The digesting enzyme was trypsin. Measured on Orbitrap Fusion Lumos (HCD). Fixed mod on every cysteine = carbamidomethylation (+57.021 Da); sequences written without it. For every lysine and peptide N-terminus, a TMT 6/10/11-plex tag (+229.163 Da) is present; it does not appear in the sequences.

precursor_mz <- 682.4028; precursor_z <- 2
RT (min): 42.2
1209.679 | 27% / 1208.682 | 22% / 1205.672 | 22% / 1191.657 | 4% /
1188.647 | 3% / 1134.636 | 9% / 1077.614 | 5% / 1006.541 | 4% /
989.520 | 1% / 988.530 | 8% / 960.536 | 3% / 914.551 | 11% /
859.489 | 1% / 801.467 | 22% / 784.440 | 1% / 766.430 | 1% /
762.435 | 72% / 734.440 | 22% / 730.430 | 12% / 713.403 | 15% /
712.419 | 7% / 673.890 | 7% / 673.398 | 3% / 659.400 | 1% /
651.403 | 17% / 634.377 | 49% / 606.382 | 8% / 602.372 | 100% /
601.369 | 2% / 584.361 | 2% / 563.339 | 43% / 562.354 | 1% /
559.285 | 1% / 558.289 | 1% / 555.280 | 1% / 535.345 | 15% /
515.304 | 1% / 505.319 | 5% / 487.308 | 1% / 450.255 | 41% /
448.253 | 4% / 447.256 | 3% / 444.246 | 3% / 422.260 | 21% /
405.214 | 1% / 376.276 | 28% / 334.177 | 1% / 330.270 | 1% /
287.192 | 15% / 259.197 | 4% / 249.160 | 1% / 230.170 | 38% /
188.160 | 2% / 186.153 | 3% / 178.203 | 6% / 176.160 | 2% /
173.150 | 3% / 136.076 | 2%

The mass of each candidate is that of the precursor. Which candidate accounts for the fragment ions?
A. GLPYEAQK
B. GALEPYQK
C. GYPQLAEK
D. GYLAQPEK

Answer D: GYLAQPEK.

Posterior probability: 0.99
Fragment assignments: y3 602.372, b5 762.435, b4 634.377, b3 563.339, b2 450.255, intact tag 230.170, y1 376.276, a5 734.440, y5 801.467, a2 422.260, b1 287.192, a3 535.345, y4-NH3 713.403, y4 730.430, y6 914.551, b7 988.530, a4 606.382, prec-NH3++ 673.890, y4-H2O 712.419, y2 505.319, y7 1077.614, a1 259.197, a7 960.536, prec-H2O++ 673.398, Y immonium 136.076, y3-H2O 584.361, y2-H2O 487.308, y5-NH3 784.440, b6 859.489